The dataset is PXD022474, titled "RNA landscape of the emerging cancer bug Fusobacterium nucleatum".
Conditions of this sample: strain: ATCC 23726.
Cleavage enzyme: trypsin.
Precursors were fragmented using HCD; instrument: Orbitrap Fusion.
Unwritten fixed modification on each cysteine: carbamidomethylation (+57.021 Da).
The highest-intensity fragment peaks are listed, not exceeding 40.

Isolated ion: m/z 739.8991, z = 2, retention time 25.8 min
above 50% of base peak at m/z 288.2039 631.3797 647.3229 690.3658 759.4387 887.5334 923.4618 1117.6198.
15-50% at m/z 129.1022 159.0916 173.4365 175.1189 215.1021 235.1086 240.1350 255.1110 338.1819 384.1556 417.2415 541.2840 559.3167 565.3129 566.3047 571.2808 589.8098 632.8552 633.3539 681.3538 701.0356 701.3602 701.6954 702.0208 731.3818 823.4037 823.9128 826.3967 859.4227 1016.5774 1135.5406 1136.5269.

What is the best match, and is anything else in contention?
VN(+0.98)FTEKQTLEIR - secure

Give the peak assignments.
y1 = 175.12; y2 = 288.20; y5 = 631.38; y6 = 759.44; y7 = 887.53; y8 = 1016.58; y9 = 1117.62; y9^2 = 559.32; y10^2 = 632.86; y11^2 = 690.37; b2 = 215.10; y11-H2O^2 = 681.35; prec-NH3^2 = 731.38; y10^2 13C = 633.35